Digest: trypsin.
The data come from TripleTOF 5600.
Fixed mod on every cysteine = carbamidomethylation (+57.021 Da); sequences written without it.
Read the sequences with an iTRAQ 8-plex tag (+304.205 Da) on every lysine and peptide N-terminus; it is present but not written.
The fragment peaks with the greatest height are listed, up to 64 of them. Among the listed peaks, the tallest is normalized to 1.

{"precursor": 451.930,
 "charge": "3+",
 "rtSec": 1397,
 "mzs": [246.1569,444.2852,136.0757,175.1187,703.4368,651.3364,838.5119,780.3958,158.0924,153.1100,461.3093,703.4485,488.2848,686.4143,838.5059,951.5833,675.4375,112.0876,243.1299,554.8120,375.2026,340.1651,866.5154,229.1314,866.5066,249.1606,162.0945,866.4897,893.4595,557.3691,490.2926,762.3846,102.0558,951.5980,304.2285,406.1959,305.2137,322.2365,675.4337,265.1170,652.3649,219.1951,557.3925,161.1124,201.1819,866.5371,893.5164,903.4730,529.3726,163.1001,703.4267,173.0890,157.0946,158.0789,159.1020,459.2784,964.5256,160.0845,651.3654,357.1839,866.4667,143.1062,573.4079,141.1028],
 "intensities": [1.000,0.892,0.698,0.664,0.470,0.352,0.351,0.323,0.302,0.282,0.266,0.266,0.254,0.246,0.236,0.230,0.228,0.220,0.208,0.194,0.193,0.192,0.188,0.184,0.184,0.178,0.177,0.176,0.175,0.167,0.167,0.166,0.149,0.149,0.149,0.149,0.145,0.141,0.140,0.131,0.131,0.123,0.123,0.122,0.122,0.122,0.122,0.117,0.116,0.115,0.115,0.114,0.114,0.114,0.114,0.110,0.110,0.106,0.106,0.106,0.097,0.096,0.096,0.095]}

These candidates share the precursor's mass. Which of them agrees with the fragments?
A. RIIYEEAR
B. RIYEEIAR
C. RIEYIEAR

C fits best. Matched ions (b and y): 8 for A, 8 for B and 12 for C.

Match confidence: firm
Identified fragments: 102.0558: imm E, 112.0876: imm R-17, 136.0757: imm Y, 158.0924: y1-17, 175.1187: y1, 229.1314: y2-17, 246.1569: y2, 305.2137: whole tag, 357.1839: y3-18, 375.2026: y3, 406.1959: internal-IEY, 461.3093: b1, 488.2848: y4, 490.2926: b5^2, 554.8120: b6^2, 557.3691: b2-17, 651.3364: y5, 675.4375: a3, 686.4143: b3-17, 703.4368: b3, 762.3846: y6-18, 780.3958: y6, 838.5059: a4, 866.5066: b4, 893.4595: y7